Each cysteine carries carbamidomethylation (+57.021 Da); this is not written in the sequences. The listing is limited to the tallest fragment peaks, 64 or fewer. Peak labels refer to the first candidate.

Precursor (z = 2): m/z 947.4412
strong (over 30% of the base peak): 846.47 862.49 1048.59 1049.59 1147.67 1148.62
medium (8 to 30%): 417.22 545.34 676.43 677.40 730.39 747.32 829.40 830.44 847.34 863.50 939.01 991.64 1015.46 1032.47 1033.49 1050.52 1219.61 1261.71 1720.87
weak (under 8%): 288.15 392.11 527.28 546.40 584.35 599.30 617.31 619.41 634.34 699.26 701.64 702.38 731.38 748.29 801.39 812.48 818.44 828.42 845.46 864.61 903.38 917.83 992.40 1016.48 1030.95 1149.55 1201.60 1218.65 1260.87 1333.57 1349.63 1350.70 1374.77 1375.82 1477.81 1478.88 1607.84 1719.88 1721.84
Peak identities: y2+ at 288.15, b3+ at 392.11, y3+ at 417.22, y4-H2O+ at 527.28, y4+ at 545.34, y4+ isotope at 546.40, b5-NH3+ at 617.31, b5+ at 634.34, y5+ at 676.43, y5+ isotope at 677.40, b6-NH3+ at 730.39, b6-NH3+ isotope at 731.38, b6+ at 747.32, a7+ at 818.44, b7-H2O+ at 828.42, b7-NH3+ at 829.40, b7-NH3+ isotope at 830.44, y6-NH3+ at 845.46, b7+ at 846.47, b7+ isotope at 847.34, y6+ at 862.49, y6+ isotope at 863.50, b8+ at 903.38, y7+ at 991.64, b9-NH3+ at 1015.46, b9-NH3+ isotope at 1016.48, b9+ at 1032.47, b9+ isotope at 1033.49, y8+ at 1048.59, y8+ isotope at 1049.59, y9+ at 1147.67, b10-NH3+ at 1201.60, b10+ at 1218.65, b11+ at 1349.63, b11+ isotope at 1350.70, y11+ at 1374.77, y11+ isotope at 1375.82, b12+ at 1477.81, b14+ at 1719.88
Rank 1: MMEQNLVGEWMQEIR
Chance of being right: 99%
PTMs: none | Intensity explained: 76% | Bond coverage: 12 of 14 | Species: Cutibacterium granulosum | Measured neutral mass: 1892.868 Da

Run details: Organism of origin: Cutibacterium granulosum DSM 20700. Proteolytic enzyme: trypsin. These are CID spectra acquired on Orbitrap Fusion Lumos. The fragment scans are low resolution (about ±0.5 m/z).